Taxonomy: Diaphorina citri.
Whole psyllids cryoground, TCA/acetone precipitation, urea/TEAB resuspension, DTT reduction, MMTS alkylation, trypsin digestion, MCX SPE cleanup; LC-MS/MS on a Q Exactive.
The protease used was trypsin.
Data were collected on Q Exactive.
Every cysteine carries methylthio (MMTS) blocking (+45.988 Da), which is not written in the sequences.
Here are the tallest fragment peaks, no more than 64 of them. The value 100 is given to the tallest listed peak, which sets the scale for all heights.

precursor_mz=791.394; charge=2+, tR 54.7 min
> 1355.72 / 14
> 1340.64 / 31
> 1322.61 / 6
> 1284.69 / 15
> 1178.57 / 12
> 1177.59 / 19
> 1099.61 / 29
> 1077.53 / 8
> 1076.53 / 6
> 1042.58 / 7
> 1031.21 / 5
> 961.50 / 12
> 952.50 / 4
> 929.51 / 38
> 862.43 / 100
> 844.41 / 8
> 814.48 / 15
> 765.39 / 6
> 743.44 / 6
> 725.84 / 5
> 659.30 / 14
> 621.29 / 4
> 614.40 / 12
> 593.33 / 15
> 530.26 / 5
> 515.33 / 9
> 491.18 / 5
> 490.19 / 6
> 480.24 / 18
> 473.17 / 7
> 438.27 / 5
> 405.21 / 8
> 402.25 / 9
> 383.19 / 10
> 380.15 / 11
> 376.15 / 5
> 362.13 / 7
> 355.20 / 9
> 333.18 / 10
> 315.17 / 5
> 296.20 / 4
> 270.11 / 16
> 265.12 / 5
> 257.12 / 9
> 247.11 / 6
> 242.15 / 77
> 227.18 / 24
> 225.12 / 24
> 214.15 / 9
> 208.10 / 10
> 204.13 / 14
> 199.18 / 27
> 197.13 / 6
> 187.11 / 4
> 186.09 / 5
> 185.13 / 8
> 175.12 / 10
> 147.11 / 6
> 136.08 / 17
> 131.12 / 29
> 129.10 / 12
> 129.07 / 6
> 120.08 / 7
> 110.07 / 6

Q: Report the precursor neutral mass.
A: That works out to 1580.773 Da: (m/z − 1.00728) × 2.

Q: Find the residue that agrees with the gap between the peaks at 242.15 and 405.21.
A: The distance between the peaks is 163.06, which fits the residue mass of tyrosine (Y), 163.06.

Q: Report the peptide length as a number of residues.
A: Length: 14 residues.

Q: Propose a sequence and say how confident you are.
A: IQYTDVPGDIFEGK (confidence 99%)

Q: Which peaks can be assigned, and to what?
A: {"y8": 862.43, "b2": 242.15, "y12": 1340.64, "b2-NH3": 225.12, "y11": 1177.59, "y4": 480.24, "Y immonium": 136.08, "PGD internal": 270.11, "y5": 593.33, "y2": 204.13, "PGDIFE internal": 659.30, "y1-H2O": 129.10, "y9": 961.50, "YTD internal": 380.15, "y3": 333.18, "y7^2+": 383.19, "a2": 214.15, "b3": 405.21, "y10 M+1": 1077.53, "y8-H2O": 844.41, "YTD-H2O internal": 362.13, "F immonium": 120.08, "y10": 1076.53, "VP internal": 197.13, "y1": 147.11, "YT-H2O internal": 247.11, "y10-NH3^2+": 530.26, "YT internal": 265.12, "y3-H2O": 315.17, "y13-H2O^2+": 725.84, "y2-NH3": 187.11, "b5": 621.29}
Probable second peptide in the scan: ILAGQGIDAEVINLR [z=2] - y1 175.12, b2 227.18, y3 402.25, y4 515.33, y5 614.40, y6 743.44, y7 814.48, y8 929.51, y10 1099.61, y12 1284.69